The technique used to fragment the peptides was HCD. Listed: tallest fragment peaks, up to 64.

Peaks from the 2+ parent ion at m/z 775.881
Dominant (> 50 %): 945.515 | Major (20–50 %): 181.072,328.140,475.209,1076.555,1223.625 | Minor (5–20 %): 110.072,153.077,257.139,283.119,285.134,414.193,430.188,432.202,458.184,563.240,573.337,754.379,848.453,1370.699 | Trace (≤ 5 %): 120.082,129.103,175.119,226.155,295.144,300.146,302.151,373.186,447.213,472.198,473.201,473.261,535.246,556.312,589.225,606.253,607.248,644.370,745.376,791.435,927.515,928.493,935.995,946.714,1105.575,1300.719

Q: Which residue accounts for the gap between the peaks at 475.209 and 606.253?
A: The peaks are 131.044 apart, matching methionine (M) with residue mass 131.040.

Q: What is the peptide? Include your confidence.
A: [Carbamyl]-HFFMPGFAPLTSR (firm)

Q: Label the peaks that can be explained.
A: y1 at 175.119, y5 at 573.337, y6 at 644.370, y7 at 791.435, y8 at 848.453, y9 at 945.515, y9^2+ at 473.261, y10 at 1076.555, y11 at 1223.625, y12 at 1370.699, b1 at 181.072, b2 at 328.140, b3 at 475.209, b4 at 606.253, y5-NH3 at 556.312, y9-H2O at 927.515, y9-NH3 at 928.493, a1 at 153.077, a2 at 300.146, a3 at 447.213, internal FF at 295.144, internal PGF at 302.151, internal PGFA at 373.186, imm(H) at 110.072, imm(F) at 120.082

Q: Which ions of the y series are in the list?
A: y1, y5, y6, y7, y8, y9, y10, y11 and y12.

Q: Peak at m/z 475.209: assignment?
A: What appears at m/z 475.209 is b3, namely the first 3 residues (HFF), charge 1+.